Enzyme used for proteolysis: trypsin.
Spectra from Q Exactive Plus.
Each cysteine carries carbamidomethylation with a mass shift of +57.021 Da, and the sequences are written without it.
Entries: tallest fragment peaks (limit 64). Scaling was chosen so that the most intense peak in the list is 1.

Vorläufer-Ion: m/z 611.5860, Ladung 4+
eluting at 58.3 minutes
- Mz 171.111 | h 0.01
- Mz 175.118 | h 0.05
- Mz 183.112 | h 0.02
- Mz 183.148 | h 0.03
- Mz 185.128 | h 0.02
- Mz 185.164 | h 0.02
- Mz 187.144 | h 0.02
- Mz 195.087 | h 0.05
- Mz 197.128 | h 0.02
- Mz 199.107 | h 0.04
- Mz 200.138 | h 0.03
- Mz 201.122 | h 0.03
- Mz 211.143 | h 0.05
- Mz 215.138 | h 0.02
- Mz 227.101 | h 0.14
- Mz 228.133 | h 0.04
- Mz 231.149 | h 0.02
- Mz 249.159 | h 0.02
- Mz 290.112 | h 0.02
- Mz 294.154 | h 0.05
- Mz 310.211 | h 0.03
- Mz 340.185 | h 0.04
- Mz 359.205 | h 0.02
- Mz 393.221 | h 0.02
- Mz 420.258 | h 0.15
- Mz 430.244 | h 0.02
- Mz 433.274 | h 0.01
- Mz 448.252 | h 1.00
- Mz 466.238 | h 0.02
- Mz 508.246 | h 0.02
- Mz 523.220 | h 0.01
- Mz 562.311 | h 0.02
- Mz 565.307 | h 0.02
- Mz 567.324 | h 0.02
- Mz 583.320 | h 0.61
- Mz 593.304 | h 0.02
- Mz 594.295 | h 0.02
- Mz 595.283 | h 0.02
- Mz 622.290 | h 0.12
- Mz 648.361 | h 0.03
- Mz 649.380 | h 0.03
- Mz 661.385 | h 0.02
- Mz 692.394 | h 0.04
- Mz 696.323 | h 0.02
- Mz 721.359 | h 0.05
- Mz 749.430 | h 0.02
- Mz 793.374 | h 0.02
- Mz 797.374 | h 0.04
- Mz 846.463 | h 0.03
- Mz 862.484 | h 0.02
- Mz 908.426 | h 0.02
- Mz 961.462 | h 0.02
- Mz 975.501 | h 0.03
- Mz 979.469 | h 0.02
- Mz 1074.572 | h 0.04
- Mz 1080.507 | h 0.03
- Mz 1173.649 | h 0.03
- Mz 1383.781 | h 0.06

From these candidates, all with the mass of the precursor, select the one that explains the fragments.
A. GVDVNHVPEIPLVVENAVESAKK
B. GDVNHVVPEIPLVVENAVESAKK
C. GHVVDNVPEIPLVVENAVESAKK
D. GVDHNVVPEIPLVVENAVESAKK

Answer: C

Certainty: near certain, 99%
Peak labels: 195.087 is b2, 294.154 is b3, 393.221 is b4, 433.274 is y4, 508.246 is b5, 562.311 is y5, 594.295 is a6, 622.290 is b6, 661.385 is y6, 692.394 is y13²⁺, 721.359 is b7, 846.463 is y8, 975.501 is y9, 1074.572 is y10, 1173.649 is y11, 1383.781 is y13